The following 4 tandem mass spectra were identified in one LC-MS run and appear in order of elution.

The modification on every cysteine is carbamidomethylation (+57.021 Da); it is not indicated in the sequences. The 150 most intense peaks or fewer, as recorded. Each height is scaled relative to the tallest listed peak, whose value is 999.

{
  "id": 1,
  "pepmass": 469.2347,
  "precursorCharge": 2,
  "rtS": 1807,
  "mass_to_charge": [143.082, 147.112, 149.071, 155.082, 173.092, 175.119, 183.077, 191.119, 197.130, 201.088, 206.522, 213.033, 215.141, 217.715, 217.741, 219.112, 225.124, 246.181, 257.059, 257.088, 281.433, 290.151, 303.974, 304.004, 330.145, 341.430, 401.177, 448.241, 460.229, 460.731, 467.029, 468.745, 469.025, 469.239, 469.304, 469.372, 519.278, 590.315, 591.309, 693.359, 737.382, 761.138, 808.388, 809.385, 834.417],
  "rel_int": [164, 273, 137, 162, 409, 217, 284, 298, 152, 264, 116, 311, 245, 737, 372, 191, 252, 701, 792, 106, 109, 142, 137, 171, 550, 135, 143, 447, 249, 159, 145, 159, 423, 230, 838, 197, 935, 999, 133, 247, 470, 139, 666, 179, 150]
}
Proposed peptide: EAFAASDVK (near certain, 99%)
Calculated monoisotopic mass: 936.4553 Da; Error: -0.4 ppm
Interpreted peaks: 590.315 (y6) | 519.278 (y5) | 246.181 (y2) | 330.145 (b3-H2O) | 737.382 (y7) | 448.241 (y4) | 173.092 (a2) | 191.119 (int AF-CO) | 183.077 (b2-H2O) | 147.112 (y1) | 201.088 (b2) | 460.229 (prec-H2O++) | 219.112 (int AF) | 143.082 (int AA) | 460.731 (prec-H2O++ M+1) | 290.151 (int AFA)

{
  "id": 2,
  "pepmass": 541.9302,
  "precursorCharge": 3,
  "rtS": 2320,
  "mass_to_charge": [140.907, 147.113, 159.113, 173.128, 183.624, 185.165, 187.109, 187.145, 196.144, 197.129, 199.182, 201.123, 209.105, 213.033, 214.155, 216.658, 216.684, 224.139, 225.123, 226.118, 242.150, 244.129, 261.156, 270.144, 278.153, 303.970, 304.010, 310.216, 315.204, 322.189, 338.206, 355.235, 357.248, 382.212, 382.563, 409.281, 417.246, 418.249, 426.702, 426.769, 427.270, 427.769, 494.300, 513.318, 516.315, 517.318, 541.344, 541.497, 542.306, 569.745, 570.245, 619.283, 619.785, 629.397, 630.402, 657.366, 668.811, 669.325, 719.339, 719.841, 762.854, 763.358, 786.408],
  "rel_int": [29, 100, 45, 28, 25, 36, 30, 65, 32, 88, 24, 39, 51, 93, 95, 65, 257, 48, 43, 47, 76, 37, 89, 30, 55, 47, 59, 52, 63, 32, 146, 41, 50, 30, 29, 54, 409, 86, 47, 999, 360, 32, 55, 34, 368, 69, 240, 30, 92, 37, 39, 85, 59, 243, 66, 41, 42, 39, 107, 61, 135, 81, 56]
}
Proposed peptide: VSTVVGREEEMEMK (very likely, 90%)
Calculated monoisotopic mass: 1622.7644 Da; Error: +2.7 ppm
Interpreted peaks: 762.854 (y13++) | 719.339 (y12++) | 147.113 (y1) | 619.283 (y10++) | 763.358 (y13++ M+1) | 719.841 (y12++ M+1) | 619.785 (y10++ M+1) | 278.153 (y2) | 159.113 (a2) | 668.811 (y11++) | 570.245 (y9++ M+1) | 569.745 (y9++) | 270.144 (b3-H2O) | 187.109 (b2)

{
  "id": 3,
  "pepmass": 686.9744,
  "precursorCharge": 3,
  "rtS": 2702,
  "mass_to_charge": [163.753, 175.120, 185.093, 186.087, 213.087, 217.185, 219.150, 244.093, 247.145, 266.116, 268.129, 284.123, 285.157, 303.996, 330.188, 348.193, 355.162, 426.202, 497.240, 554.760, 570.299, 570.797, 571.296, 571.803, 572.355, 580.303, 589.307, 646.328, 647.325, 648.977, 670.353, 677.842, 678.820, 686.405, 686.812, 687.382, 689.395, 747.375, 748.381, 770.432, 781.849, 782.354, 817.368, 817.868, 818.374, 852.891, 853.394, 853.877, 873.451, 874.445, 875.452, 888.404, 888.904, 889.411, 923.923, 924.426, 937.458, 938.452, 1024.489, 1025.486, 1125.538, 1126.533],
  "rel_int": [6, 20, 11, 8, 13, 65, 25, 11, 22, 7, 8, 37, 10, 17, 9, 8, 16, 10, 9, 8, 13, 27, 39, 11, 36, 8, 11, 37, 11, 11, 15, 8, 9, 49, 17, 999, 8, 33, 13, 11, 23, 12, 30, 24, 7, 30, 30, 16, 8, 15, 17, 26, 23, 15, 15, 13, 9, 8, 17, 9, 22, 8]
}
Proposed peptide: DPAAAAGMTREEYEEYQK (very likely, 90%)
Calculated monoisotopic mass: 2057.9000 Da; Error: +0.6 ppm
Interpreted peaks: 284.123 (b3) | 852.891 (y14++) | 853.394 (y14++ M+1) | 817.368 (y13++) | 888.404 (y15++) | 817.868 (y13++ M+1) | 888.904 (y15++ M+1) | 781.849 (y12++) | 355.162 (b4) | 923.923 (y16++) | 889.411 (y15++ M+2) | 213.087 (b2) | 924.426 (y16++ M+1) | 782.354 (y12++ M+1) | 185.093 (a2) | 426.202 (b5) | 285.157 (int AAAA) | 497.240 (b6) | 678.820 (y10-H2O++) | 818.374 (y13++ M+2) | 266.116 (b3-H2O)

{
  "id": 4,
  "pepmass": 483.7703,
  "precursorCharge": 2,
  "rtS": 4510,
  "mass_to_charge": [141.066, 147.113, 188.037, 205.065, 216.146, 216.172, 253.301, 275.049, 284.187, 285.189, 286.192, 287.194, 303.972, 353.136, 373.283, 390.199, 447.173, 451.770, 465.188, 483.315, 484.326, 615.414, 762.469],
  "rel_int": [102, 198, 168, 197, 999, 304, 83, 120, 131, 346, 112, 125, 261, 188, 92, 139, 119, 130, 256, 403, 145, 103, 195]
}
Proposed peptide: GM[Oxidation]FEILLK (near certain, 99%)
Calculated monoisotopic mass: 965.5256 Da; Error: +0.5 ppm
Interpreted peaks: 147.113 (y1) | 205.065 (b2) | 451.770 (prec-CH4SO++) | 615.414 (y5) | 141.066 (b2-CH4SO) | 373.283 (y3)

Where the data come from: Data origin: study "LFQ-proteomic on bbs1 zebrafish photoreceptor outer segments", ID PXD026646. The sample is from Danio rerio. Sample details: material: photoreceptor outer segments (retina); genotype: bbs1 knockout; time: adult, 5 months; extract: sucrose gradient enriched outer segments. Digestion was done with trypsin. Note that the data were acquired on Q Exactive HF with HCD fragmentation.